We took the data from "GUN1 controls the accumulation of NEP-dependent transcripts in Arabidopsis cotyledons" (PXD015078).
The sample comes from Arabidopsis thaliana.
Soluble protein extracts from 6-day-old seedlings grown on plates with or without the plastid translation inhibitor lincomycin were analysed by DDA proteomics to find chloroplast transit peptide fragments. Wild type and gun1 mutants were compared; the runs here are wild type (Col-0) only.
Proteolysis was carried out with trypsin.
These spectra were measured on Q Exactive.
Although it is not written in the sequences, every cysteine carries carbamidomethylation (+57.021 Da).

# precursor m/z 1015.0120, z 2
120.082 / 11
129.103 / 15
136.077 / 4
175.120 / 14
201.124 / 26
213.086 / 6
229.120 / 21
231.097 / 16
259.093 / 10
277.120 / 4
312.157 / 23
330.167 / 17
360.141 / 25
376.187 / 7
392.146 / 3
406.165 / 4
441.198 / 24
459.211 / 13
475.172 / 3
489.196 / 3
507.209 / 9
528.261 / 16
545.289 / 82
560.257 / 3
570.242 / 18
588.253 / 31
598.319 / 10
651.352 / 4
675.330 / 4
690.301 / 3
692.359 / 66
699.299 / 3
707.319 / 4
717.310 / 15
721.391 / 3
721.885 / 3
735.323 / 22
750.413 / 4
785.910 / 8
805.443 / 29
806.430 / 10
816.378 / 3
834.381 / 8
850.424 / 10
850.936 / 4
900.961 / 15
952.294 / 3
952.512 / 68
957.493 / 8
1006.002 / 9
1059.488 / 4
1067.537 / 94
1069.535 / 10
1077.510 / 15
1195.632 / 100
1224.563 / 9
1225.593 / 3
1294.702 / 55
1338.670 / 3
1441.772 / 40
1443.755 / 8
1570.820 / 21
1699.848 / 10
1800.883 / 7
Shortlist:
1. DLTEEFVKDFIFPCLR 99%
Mods: only the fixed ones | Chemical formula: C94H141N21O27S | Calculated mass: 2028.0026 Da | Matched intensity: 91% | Cleavages seen: 13 of 15 | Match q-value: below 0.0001 | Observed mass: 2028.009 Da
Fragment matches:
175.12 → y1
545.29 → y4
692.36 → y5
805.44 → y6
952.51 → y7
1067.54 → y8
1195.63 → y9
598.32 → y9^2
1294.70 → y10
1441.77 → y11
721.39 → y11^2
1570.82 → y12
785.91 → y12^2
1699.85 → y13
850.42 → y13^2
1800.88 → y14
900.96 → y14^2
957.49 → y15^2
229.12 → b2
330.17 → b3
459.21 → b4
588.25 → b5
735.32 → b6
834.38 → b7
1077.51 → b9
528.26 → y4-NH3
675.33 → y5-NH3
312.16 → b3-H2O
441.20 → b4-H2O
570.24 → b5-H2O
717.31 → b6-H2O
816.38 → b7-H2O
1059.49 → b9-H2O
201.12 → a2
560.26 → a5
1006.00 → p-H2O^2
213.09 → internal TE-H2O
231.10 → internal TE
259.09 → internal EE
277.12 → internal EF
360.14 → internal TEE
376.19 → internal EFV
406.17 → internal EEF
507.21 → internal TEEF
120.08 → imm. F